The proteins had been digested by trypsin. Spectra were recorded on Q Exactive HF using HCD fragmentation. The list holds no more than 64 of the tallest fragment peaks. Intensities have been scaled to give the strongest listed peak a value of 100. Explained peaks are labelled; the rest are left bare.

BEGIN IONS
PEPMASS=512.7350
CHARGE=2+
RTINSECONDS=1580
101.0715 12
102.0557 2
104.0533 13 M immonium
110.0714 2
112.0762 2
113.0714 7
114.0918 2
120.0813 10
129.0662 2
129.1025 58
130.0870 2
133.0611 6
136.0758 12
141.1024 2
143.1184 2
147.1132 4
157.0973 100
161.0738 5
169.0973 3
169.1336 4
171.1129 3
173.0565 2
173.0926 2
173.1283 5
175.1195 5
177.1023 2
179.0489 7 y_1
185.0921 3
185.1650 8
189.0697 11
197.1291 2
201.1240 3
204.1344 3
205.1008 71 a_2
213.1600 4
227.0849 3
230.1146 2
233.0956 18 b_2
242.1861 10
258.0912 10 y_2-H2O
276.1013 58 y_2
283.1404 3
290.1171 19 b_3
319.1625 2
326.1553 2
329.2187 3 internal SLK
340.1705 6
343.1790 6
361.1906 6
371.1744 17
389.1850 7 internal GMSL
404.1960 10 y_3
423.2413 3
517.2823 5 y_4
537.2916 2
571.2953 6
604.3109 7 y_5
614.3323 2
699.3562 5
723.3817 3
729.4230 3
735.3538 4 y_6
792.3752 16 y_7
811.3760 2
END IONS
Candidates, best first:
1) TMGMSLKPC[Carbamidomethyl] - firm, 99%
PTMs: carbamidomethylation on C9
Calculated monoisotopic mass: 1023.4551 Da
Share of listed intensity explained: 40%
Bond coverage: 7 of 8
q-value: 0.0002
Peptide ends: one end was not made by the enzyme